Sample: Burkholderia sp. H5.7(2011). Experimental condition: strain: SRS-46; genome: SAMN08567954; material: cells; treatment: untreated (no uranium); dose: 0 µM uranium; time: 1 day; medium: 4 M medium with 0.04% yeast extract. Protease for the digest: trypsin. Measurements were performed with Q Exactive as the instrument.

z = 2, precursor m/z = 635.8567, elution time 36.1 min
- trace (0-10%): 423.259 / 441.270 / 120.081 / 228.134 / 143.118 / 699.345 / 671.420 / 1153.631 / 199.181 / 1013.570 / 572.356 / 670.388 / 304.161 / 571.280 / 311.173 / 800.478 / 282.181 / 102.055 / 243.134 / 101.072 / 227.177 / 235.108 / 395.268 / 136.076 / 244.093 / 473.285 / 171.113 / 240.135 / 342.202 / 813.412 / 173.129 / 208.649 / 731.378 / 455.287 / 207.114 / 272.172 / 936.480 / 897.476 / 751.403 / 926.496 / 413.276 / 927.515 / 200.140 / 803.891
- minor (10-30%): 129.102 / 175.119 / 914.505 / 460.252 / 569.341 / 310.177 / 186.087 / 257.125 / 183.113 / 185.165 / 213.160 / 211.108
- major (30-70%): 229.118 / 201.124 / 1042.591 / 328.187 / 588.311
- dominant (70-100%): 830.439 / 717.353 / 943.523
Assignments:
175.119,y1
304.161,y2
460.252,y4
588.311,y5
717.353,y6
830.439,y7
943.523,y8
1042.591,y9
229.118,b2
328.187,b3
441.270,b4
571.280,y5-NH3
699.345,y6-H2O
813.412,y7-NH3
926.496,y8-NH3
211.108,b2-H2O
310.177,b3-H2O
423.259,b4-H2O
102.055,a1
201.124,a2
413.276,a4
185.165,internal VL-CO
199.181,internal LI-CO
213.160,internal VL
227.177,internal LI
243.134,internal IE
455.287,internal VLIE
101.072,imm(Q)
Likeliest peptide: EVVLIEQGVER, 0.70; else EVVLLEQGVER, 0.30
The sequence fits with Ile and with Leu.
Observed mass: 1269.699 Da
Probably co-isolated: ANAVNEVVQAVR (2+), giving b2 186.087, b3 257.125, y4 473.285, y5 572.356, y6 671.420, y8 914.505, y9 1013.570